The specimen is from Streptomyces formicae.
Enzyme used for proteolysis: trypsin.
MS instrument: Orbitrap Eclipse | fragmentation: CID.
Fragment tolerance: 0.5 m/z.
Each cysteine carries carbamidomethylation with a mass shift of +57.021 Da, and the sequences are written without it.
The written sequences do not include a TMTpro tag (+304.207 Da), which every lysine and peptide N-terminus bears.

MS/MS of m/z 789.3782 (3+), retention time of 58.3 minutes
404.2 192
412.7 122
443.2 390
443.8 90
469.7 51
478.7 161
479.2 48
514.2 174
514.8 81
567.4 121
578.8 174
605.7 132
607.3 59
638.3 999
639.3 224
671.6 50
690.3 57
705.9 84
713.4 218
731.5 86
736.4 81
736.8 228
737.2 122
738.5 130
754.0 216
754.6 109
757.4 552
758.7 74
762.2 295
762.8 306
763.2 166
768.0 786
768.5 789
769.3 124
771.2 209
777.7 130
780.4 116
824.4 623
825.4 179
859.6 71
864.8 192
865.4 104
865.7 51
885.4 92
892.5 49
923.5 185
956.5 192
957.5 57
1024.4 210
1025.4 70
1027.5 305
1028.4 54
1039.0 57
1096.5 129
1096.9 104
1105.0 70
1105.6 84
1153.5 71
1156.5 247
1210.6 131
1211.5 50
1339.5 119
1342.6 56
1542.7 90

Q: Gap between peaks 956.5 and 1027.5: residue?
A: The spacing of 71.0 matches alanine (A), whose residue mass is 71.0.

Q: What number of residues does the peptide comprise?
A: The peptide has 18 residues.

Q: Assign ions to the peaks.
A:
404.2,b1 or y10^3
412.7,y6^2
443.2,b5^2
514.2,b7^2
567.4,b2
578.8,b8^2
605.7,y10^2
638.3,y5
639.3,y5+i
705.9,y12^2
713.4,b11-H2O^2
738.5,b4
762.8,b12-H2O^2
824.4,y6
825.4,y6+i
864.8,b13^2
885.4,b5
923.5,y7
956.5,b6
957.5,b6+i
1024.4,y8
1025.4,y8+i
1027.5,b7
1028.4,b7+i
1039.0,b16^2
1096.5,b17^2
1153.5,y9
1156.5,b8
1210.6,y10
1211.5,y10+i
1339.5,y11
1342.6,b10
1542.7,b12

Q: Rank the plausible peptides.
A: VYGNM(ox)AAEGETVWPNHDR
Assignment confidence: secure
Runners-up: nothing close